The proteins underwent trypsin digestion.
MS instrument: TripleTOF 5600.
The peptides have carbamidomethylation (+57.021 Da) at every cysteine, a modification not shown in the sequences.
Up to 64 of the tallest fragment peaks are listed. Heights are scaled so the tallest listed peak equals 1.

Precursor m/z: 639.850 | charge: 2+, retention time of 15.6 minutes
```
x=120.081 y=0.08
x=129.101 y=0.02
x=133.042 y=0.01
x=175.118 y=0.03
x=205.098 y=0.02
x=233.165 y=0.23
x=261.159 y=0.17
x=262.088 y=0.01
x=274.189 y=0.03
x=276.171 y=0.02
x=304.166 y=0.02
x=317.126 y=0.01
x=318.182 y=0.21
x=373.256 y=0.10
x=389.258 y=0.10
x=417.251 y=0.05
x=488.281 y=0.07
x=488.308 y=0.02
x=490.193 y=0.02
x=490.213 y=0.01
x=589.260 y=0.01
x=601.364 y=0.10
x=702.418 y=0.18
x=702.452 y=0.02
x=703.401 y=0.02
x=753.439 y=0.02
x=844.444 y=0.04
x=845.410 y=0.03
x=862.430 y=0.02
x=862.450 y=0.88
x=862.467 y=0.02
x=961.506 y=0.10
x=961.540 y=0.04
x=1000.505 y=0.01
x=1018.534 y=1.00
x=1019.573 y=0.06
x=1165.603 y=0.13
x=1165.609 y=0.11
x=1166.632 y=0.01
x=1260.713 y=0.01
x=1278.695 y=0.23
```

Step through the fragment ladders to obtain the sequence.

Since the precursor at m/z 639.850 has charge 2+, its neutral mass is 1277.685 Da.

The y ions, taken from the C-terminus, build up from water plus a proton (19.018):
y1 175.118: +156.100 = R
y2 274.189: +99.071 = V
y3 373.256: +99.067 = V
y4 488.281: +115.025 = D
y5 601.364: +113.083 = L/I
y6 702.418: +101.054 = T
y7 862.450: +160.032 = C(+57.02)
y8 961.506: +99.056 = V
y9 1018.534: +57.028 = G
y10 1165.603: +147.069 = F
Last y -> MH+ (whole peptide): 113.09 = L/I

b fragments, read from the N-terminus, starting with one proton (1.007):
b2 261.159: +260.152 = a gap (could be F + L/I, in either order)
b3 318.182: +57.023 = G
b4 417.251: +99.069 = V

The matched peptide is IFGVCTLDVVR, calculated mass 1277.680 Da. The mass differences alone cannot distinguish L from I.

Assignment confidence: almost certain
Fragment ions:
mz,ion
120.081,imm. F
133.042,imm. C(cam)
175.118,y(1)+
205.098,int FG
233.165,a(2)+
261.159,b(2)+
274.189,y(2)+
304.166,int FGV
317.126,int GVC
318.182,b(3)+
373.256,y(3)+
389.258,a(4)+
417.251,b(4)+
488.281,y(4)+
601.364,y(5)+
702.418,y(6)+
844.444,y(7)-H2O+
845.410,y(7)-NH3+
862.450,y(7)+
961.506,y(8)+
1000.505,y(9)-H2O+
1018.534,y(9)+
1165.603,y(10)+
1278.695,precursor+